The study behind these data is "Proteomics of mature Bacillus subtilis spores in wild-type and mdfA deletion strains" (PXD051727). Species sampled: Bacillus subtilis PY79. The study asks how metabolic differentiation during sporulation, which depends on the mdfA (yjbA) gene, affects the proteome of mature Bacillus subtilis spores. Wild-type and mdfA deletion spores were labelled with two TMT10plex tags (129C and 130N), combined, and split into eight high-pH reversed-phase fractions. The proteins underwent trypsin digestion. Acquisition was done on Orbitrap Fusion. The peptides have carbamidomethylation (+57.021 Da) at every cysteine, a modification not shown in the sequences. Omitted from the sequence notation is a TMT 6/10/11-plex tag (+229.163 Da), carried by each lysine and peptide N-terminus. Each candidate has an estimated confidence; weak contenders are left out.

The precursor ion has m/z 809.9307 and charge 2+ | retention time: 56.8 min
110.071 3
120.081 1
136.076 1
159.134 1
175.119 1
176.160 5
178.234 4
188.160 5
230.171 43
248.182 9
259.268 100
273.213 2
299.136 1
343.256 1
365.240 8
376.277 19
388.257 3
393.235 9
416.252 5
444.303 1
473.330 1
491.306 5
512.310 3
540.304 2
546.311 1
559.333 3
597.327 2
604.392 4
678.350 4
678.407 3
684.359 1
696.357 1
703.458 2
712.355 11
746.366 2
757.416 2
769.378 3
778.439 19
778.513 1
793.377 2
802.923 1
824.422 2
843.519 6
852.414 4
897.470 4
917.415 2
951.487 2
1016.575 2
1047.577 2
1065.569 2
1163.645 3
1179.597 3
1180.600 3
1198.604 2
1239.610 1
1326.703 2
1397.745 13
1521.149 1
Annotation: 376.277 y1 +K | 491.306 y2 +D | 604.392 y3 +I | 703.458 y4 +V | 393.235 b1 +Y | 540.304 b2 +F | 597.327 b3 +G | 712.355 b4 +D | 769.378 b5 +G | 843.519 y6-CH4SO | 852.414 b6-CH4SO | 951.487 b7-CH4SO | 1179.597 b9-CH4SO | 365.240 a1 | 512.310 a2 | 684.359 a4 | 120.081 Imm-F | 136.076 Imm-Y | 230.171 tag ion | 1180.600 b9-CH4SO 13C
Proposed peptide: YFGDGM[Oxidation]VIDK
Certainty: confident, 99%
Mods: oxidation on M6
Elemental formula: C68[13C]8H117N13[15N]2O21S
Theoretical neutral mass: 1617.8478 Da
Precursor error: -0.6 ppm
Matched intensity: 38%
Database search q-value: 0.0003
From protein: Oligopeptidase PepF (pepF, O31605)
Taxon: Bacillus subtilis
Order not fixed by the main ion series: none